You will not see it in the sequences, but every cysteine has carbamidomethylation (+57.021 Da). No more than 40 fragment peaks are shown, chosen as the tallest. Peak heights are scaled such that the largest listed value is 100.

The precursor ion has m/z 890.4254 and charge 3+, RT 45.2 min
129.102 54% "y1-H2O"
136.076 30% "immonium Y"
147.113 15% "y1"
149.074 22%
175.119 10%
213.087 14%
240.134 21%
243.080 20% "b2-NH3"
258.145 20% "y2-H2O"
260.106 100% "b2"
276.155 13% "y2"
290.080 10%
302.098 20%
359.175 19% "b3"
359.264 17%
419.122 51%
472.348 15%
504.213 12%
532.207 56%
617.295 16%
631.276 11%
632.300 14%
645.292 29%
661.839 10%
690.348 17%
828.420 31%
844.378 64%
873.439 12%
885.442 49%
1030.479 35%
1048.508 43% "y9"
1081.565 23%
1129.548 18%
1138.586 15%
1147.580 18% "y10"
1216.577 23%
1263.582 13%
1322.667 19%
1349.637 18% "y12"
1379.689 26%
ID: MQVEEKPDVTYSDVGGCKEQIEK, probability 0.90
Chemical formula: C112H181N29O42S2; Precursor error: +6.9 ppm; Intensity explained: 34%; Backbone bonds with an ion: 7 of 22; Species: Homo sapiens; Order not fixed by the main ion series: M1-Q2, E4-Y11, S12-D13, G15-I21

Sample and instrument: The specimen is from Homo sapiens. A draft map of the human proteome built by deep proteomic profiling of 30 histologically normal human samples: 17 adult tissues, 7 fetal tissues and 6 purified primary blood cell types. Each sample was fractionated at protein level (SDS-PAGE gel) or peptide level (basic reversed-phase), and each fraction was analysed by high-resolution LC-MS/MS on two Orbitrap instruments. Experimental condition: clinical group: histologically normal; time: adult; material: gallbladder; extract: basic reversed-phase peptide fractionation; method: basic reversed-phase fractionation, LTQ Orbitrap Elite; fraction: 18. Fragmentation: HCD.